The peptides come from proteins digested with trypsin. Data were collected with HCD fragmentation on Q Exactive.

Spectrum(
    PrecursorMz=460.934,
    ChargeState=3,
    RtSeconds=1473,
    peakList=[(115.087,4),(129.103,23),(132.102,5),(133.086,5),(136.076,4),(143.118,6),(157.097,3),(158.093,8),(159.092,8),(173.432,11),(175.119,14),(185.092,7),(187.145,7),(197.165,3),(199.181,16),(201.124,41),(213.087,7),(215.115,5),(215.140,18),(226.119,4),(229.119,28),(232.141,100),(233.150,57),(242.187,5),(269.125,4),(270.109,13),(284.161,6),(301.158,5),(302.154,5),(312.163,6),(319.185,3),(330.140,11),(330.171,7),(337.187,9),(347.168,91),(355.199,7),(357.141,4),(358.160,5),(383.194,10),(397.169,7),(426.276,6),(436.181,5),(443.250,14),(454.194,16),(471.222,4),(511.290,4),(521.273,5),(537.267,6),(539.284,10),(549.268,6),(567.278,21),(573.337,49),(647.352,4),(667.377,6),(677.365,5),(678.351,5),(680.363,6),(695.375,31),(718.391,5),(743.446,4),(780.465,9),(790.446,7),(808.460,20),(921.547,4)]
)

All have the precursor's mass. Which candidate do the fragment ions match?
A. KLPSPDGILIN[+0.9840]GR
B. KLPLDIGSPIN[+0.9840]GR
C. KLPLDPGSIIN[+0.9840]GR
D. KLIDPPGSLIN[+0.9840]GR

The answer is KLPSPDGILIN[+0.9840]GR, option A. In terms of matched b and y ions, the counts are 10 for A, 5 for B, 7 for C and 7 for D.

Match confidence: confident
Fragment matches: 232.141 y2; 347.168 y3; 573.337 y5; 201.124 internal-IN[+0.9840]-CO; 695.375 b7; 229.119 internal-IN[+0.9840]; 567.278 internal-PSPDGI; 808.460 b8; 454.194 internal-PSPDG; 175.119 y1; 270.109 internal-PDG; 330.140 y3-NH3; 383.194 internal-PDGI; 780.465 a8; 158.093 y1-NH3; 213.087 internal-PD; 185.092 internal-PS; 790.446 b8-H2O; 426.276 b4; 667.377 a7; 678.351 b7-NH3; 215.115 y2-NH3; 242.187 b2; 677.365 b7-H2O; 921.547 b9; 357.141 internal-SPDG; 743.446 y7; 157.097 internal-PS-CO